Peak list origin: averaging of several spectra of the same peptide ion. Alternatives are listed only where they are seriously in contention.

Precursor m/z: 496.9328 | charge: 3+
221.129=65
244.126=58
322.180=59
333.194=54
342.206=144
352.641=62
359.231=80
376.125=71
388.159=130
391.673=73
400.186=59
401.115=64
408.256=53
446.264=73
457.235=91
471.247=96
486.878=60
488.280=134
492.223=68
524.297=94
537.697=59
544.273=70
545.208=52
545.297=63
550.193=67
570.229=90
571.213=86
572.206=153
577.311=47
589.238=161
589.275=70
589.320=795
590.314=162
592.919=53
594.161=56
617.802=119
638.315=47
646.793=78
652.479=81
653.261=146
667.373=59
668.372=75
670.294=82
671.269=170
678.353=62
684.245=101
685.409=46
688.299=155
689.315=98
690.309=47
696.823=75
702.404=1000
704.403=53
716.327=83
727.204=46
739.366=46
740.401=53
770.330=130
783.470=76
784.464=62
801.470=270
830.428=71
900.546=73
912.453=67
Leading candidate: AC[Carbamidomethyl]GVSNVVLTEALR
Probability correct: 0.99
PTMs: carbamidomethylation on C2
Calculated monoisotopic mass: 1487.7766 Da
Matched intensity: 57%
Interpreted peaks:
ion	m/z
internal-GVS	244.126
y3-NH3	342.206
y3	359.231
b4	388.159
y4-NH3	471.247
y4	488.280
b6-H2O	571.213
b6-NH3	572.206
b6	589.238
y5	589.320
y5 M+1	590.314
b7-H2O	670.294
b7-NH3	671.269
b7	688.299
y6	702.404
b8-NH3	770.330
y7-H2O	783.470
y7-H2O M+1	784.464
y7	801.470
y8	900.546

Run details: Sample origin: Zea mays. Fragmentation used: CID.